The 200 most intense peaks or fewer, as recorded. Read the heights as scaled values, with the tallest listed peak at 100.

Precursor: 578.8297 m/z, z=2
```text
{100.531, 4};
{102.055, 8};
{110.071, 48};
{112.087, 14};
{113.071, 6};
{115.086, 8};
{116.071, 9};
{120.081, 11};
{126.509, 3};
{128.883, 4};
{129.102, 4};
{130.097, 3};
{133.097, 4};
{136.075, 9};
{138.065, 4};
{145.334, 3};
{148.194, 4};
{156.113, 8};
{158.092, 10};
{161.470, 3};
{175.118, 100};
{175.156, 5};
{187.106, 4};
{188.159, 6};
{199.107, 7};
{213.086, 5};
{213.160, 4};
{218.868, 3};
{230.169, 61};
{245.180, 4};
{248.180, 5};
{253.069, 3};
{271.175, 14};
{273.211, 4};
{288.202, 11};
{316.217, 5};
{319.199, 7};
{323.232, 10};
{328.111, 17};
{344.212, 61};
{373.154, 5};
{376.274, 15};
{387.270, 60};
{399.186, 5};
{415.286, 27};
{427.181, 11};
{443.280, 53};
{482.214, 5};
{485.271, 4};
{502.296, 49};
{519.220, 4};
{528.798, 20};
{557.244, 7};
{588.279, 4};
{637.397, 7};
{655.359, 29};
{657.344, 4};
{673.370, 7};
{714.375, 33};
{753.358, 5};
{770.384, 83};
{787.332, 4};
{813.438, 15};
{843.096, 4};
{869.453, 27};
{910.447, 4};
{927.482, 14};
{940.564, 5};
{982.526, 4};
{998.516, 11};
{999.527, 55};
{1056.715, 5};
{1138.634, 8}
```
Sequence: [TMT6plex]-NVPDDVLR (0.99)
Modified residues: a TMT 6/10/11-plex tag on the N-terminus; Error: -0.2 ppm; Explained intensity: 64%; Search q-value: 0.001; Taxon: Nematostella vectensis; Measured neutral mass: 1155.645 Da; Order taken from the database: P3-D4
Annotated peaks:
Imm-R-NH3	112.087
y1-NH3	158.092
y1	175.118
internal PD	213.086
internal VL	213.160
whole tag	230.169
y2-NH3	271.175
y2	288.202
a1	316.217
internal PDD	328.111
b1	344.212
y3	387.270
a2	415.286
internal VPDD	427.181
b2	443.280
y4-NH3	485.271
y4	502.296
b4	655.359
y6	714.375
b5-NH3	753.358
b5	770.384
y7	813.438
b6	869.453

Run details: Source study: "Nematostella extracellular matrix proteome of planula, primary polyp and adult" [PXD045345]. This one is from Nematostella vectensis. Sample details: material: decellularized mesoglea (extracellular matrix). Peptides were generated by digestion with trypsin. These spectra were measured on Q Exactive.